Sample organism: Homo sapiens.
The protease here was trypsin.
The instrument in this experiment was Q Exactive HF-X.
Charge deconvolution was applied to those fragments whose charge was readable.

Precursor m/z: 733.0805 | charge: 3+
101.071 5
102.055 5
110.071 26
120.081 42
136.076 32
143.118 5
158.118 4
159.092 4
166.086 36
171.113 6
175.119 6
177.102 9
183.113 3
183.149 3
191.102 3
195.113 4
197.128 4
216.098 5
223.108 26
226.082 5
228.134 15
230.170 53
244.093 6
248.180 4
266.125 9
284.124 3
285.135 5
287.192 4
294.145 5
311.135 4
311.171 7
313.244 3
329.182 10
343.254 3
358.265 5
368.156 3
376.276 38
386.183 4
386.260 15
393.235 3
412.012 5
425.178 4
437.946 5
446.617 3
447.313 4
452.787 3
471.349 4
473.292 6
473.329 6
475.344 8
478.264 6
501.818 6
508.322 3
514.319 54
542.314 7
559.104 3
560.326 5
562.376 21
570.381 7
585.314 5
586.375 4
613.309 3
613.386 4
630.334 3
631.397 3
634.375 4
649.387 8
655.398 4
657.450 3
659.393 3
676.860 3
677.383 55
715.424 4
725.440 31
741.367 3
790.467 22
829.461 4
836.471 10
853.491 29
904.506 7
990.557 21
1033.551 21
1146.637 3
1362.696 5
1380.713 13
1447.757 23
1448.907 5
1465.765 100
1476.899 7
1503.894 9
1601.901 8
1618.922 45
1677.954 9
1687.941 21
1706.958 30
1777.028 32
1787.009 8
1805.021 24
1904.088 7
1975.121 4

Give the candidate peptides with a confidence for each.
[TMT6plex]-GVQYLNEIK[TMT6plex]DSVVAGF (99%)

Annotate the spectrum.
[(166.086, "y1"), (223.108, "y2"), (294.145, "y3"), (287.192, "b1"), (386.260, "b2"), (514.319, "b3"), (677.383, "b4"), (790.467, "b5"), (904.506, "b6"), (1033.551, "b7"), (1146.637, "b8"), (1503.894, "b9"), (1618.922, "b10"), (1805.021, "b12"), (1904.088, "b13"), (1975.121, "b14"), (1601.901, "b10-NH3"), (1687.941, "b11-H2O"), (1787.009, "b12-H2O"), (358.265, "a2"), (649.387, "a4"), (1777.028, "a12"), (143.118, "VA-CO internal"), (171.113, "VA internal"), (216.098, "NE-CO internal"), (226.082, "NE-H2O internal"), (228.134, "VQ internal"), (244.093, "NE internal"), (471.349, "IK[TMT6plex] internal"), (473.292, "K[TMT6plex]D internal"), (542.314, "K[TMT6plex]DS-H2O internal"), (560.326, "K[TMT6plex]DS internal"), (586.375, "IK[TMT6plex]D internal"), (659.393, "K[TMT6plex]DSV internal"), (715.424, "EIK[TMT6plex]D internal"), (101.071, "imm(Q)"), (102.055, "imm(E)"), (120.081, "imm(F)"), (136.076, "imm(Y)"), (230.170, "cleaved tag")]